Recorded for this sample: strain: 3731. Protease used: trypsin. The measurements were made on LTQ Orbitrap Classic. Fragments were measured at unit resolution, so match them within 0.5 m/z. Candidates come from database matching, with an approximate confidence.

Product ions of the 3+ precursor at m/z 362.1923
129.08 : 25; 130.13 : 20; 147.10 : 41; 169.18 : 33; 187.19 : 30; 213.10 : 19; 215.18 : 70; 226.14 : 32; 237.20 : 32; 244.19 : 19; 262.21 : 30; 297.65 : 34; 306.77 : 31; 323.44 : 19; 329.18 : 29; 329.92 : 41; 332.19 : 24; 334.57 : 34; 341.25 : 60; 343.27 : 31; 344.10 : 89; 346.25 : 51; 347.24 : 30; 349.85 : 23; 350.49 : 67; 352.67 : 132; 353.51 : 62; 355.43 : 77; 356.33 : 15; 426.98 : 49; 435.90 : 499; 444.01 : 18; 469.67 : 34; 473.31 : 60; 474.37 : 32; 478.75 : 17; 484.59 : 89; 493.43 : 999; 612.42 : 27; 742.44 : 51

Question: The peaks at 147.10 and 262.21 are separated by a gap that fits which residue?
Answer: The distance between the peaks is 115.11, which fits the residue mass of aspartate (D), 115.03.

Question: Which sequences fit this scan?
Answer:
  VDKPTANPDK (99%)

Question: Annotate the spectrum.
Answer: y1 147.10, a2 187.19, b2 215.18, y4^2 237.20, y2 262.21, b6^2 306.77, y3-18 341.25, b3 343.27, y8^2 435.90, y4 473.31, y9-18^2 484.59, y9^2 493.43, b6 612.42, y7 742.44

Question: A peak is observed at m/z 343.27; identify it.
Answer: The peak at m/z 343.27 is b3: the first 3 residues (VDK), charge 1+.

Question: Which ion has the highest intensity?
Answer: The signal at m/z 493.43 is annotated y9^2: the last 9 residues (DKPTANPDK), charge 2+.

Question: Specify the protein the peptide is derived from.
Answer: Translation initiation factor IF-2 (infB, Q8A2A1), residues 651 to 660.